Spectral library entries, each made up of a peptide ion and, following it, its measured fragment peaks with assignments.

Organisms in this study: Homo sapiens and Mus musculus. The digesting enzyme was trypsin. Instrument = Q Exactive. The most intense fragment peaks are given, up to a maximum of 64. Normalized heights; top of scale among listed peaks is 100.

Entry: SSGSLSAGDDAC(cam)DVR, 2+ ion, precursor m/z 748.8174
	MZ 105.348 INT 5
	MZ 110.072 INT 9
	MZ 129.102 INT 12
	MZ 175.071 INT 12 = b2
	MZ 175.118 INT 13 = y1
	MZ 178.053 INT 12
	MZ 201.123 INT 6 = internal SL
	MZ 214.082 INT 13 = b3-H2O
	MZ 236.591 INT 5
	MZ 247.314 INT 6
	MZ 260.686 INT 5
	MZ 274.103 INT 7
	MZ 274.186 INT 45 = y2
	MZ 278.060 INT 5
	MZ 299.170 INT 5
	MZ 301.113 INT 25 = b4-H2O
	MZ 309.153 INT 6
	MZ 319.124 INT 17 = b4
	MZ 323.378 INT 6
	MZ 341.923 INT 5
	MZ 353.973 INT 5
	MZ 386.200 INT 10
	MZ 396.185 INT 13
	MZ 404.214 INT 9 = a5
	MZ 414.198 INT 12 = b5-H2O
	MZ 432.206 INT 6 = b5
	MZ 442.155 INT 6
	MZ 554.266 INT 5
	MZ 620.283 INT 18 = y5
	MZ 735.307 INT 15 = y6
	MZ 850.337 INT 14 = y7
	MZ 907.356 INT 63 = y8
	MZ 978.391 INT 57 = y9
	MZ 1065.424 INT 100 = y10
	MZ 1178.504 INT 18 = y11
	MZ 1189.785 INT 6
	MZ 1403.395 INT 7
Conf.: 99%

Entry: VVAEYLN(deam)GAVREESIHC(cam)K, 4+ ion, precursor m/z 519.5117
	MZ 147.112 INT 6 = y1
	MZ 149.045 INT 15
	MZ 155.082 INT 9
	MZ 167.055 INT 24
	MZ 169.133 INT 5
	MZ 171.113 INT 6
	MZ 171.149 INT 62 = a2
	MZ 173.092 INT 25
	MZ 175.119 INT 4
	MZ 176.020 INT 8
	MZ 178.053 INT 11
	MZ 199.144 INT 27 = b2
	MZ 201.087 INT 31
	MZ 210.025 INT 13
	MZ 223.064 INT 5
	MZ 225.042 INT 5
	MZ 239.094 INT 9
	MZ 247.107 INT 5
	MZ 249.159 INT 15
	MZ 265.118 INT 8
	MZ 270.181 INT 5 = b3
	MZ 281.050 INT 8
	MZ 289.132 INT 4 = y2-H2O
	MZ 299.061 INT 100
	MZ 307.024 INT 8
	MZ 307.143 INT 33 = y2
	MZ 309.016 INT 7
	MZ 309.040 INT 10
	MZ 344.976 INT 17
	MZ 347.179 INT 4
	MZ 359.029 INT 16
	MZ 364.149 INT 14 = internal AEY
	MZ 369.193 INT 8
	MZ 415.036 INT 29
	MZ 444.201 INT 13 = y3
	MZ 463.262 INT 20
	MZ 521.254 INT 5
	MZ 547.767 INT 5
	MZ 579.288 INT 4 = y9 2+
	MZ 592.304 INT 11
	MZ 614.808 INT 5 = y10 2+
	MZ 618.308 INT 4
	MZ 623.301 INT 6
	MZ 627.784 INT 4
	MZ 628.286 INT 5
	MZ 643.319 INT 28 = y11 2+
	MZ 649.330 INT 8
	MZ 672.365 INT 4
	MZ 691.828 INT 5 = y12-H2O 2+
	MZ 692.324 INT 11 = y12-NH3 2+
	MZ 693.351 INT 36
	MZ 700.833 INT 85 = y12 2+
	MZ 702.327 INT 6
	MZ 713.375 INT 6
	MZ 729.388 INT 15
	MZ 757.374 INT 36 = y13 2+
	MZ 765.374 INT 6
	MZ 792.420 INT 20
	MZ 828.462 INT 8
	MZ 838.906 INT 23 = y14 2+
	MZ 903.931 INT 6
	MZ 957.461 INT 9
	MZ 1036.542 INT 7
	MZ 1094.524 INT 7
Conf.: 99%

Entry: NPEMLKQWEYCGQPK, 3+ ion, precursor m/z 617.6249
	MZ 129.102 INT 100 = y1-H2O
	MZ 130.065 INT 31
	MZ 134.993 INT 27
	MZ 136.075 INT 45 = imm(Y)
	MZ 141.102 INT 8
	MZ 143.118 INT 7
	MZ 147.112 INT 11 = y1
	MZ 159.091 INT 45 = imm(W)
	MZ 175.119 INT 17
	MZ 178.053 INT 29
	MZ 184.109 INT 9 = a2
	MZ 185.092 INT 7
	MZ 195.076 INT 25 = b2-NH3
	MZ 199.107 INT 13 = internal PE-CO
	MZ 210.025 INT 39
	MZ 212.103 INT 14 = b2
	MZ 216.098 INT 8
	MZ 217.136 INT 6
	MZ 226.155 INT 14 = y2-H2O
	MZ 227.102 INT 19 = internal PE
	MZ 242.186 INT 8 = internal LK
	MZ 244.165 INT 80 = y2
	MZ 269.956 INT 15
	MZ 271.953 INT 9
	MZ 297.157 INT 7
	MZ 303.927 INT 9
	MZ 306.108 INT 7
	MZ 307.092 INT 12
	MZ 320.125 INT 12
	MZ 324.119 INT 14 = b3-NH3
	MZ 328.967 INT 10
	MZ 341.143 INT 16 = b3
	MZ 358.144 INT 10 = internal PEM
	MZ 404.926 INT 9
	MZ 406.921 INT 28
	MZ 408.939 INT 16
	MZ 429.247 INT 16 = y4
	MZ 471.228 INT 7 = internal PEML
	MZ 532.252 INT 34 = y5
	MZ 558.336 INT 7
	MZ 559.946 INT 7
	MZ 579.612 INT 11 = y14 3+
	MZ 597.977 INT 9
	MZ 611.637 INT 12
	MZ 611.974 INT 18
	MZ 612.310 INT 24
	MZ 633.803 INT 15 = y10 2+
	MZ 671.415 INT 9
	MZ 691.343 INT 8
	MZ 695.316 INT 78 = y6
	MZ 755.857 INT 8 = y12 2+
	MZ 756.368 INT 6
	MZ 756.872 INT 7
	MZ 758.451 INT 35
	MZ 806.382 INT 9
	MZ 811.385 INT 10 = y13-H2O 2+
	MZ 820.379 INT 7 = y13 2+
	MZ 820.888 INT 9
	MZ 824.359 INT 37 = y7
	MZ 841.434 INT 8 = b7
	MZ 1010.433 INT 29 = y8
	MZ 1121.481 INT 11 = y9-NH3
	MZ 1138.497 INT 12 = y9
	MZ 1139.507 INT 14 = b9-NH3
Conf.: 99%

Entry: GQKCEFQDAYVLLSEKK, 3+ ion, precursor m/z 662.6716
	MZ 137.079 INT 5
	MZ 147.113 INT 7 = y1
	MZ 155.081 INT 32
	MZ 157.097 INT 5
	MZ 169.061 INT 9 = b2-NH3
	MZ 175.119 INT 15
	MZ 178.052 INT 15
	MZ 183.149 INT 7
	MZ 185.164 INT 6
	MZ 186.087 INT 9 = b2
	MZ 187.144 INT 7
	MZ 199.180 INT 5
	MZ 210.025 INT 13
	MZ 235.143 INT 5
	MZ 240.134 INT 9
	MZ 242.186 INT 5
	MZ 268.165 INT 15
	MZ 275.207 INT 20 = y2
	MZ 396.261 INT 7
	MZ 404.254 INT 5 = y3
	MZ 460.182 INT 5 = b8-NH3 2+
	MZ 461.287 INT 5
	MZ 468.697 INT 9 = b8 2+
	MZ 472.272 INT 13
	MZ 491.281 INT 19 = y4
	MZ 497.307 INT 12
	MZ 504.219 INT 9 = b9 2+
	MZ 508.306 INT 9
	MZ 519.303 INT 7
	MZ 522.304 INT 7
	MZ 531.799 INT 5
	MZ 540.803 INT 5
	MZ 546.233 INT 7 = b5
	MZ 547.296 INT 7
	MZ 603.298 INT 5
	MZ 604.366 INT 25 = y5
	MZ 605.360 INT 7
	MZ 640.348 INT 9
	MZ 656.707 INT 6
	MZ 693.309 INT 7 = b6
	MZ 717.451 INT 46 = y6
	MZ 745.418 INT 50
	MZ 756.401 INT 9
	MZ 759.453 INT 5
	MZ 786.938 INT 8
	MZ 795.941 INT 27
	MZ 816.518 INT 32 = y7
	MZ 822.356 INT 7
	MZ 846.485 INT 15
	MZ 859.986 INT 16
	MZ 900.963 INT 8 = y15 2+
	MZ 906.537 INT 19
	MZ 936.379 INT 12 = b8
	MZ 943.538 INT 100
	MZ 979.578 INT 25 = y8
	MZ 1007.422 INT 20 = b9
	MZ 1043.595 INT 5
	MZ 1050.624 INT 6 = y9
	MZ 1080.594 INT 7
	MZ 1137.609 INT 12
	MZ 1165.643 INT 9 = y10
	MZ 1170.493 INT 10 = b10
	MZ 1208.655 INT 8
	MZ 1279.699 INT 6
Conf.: 99%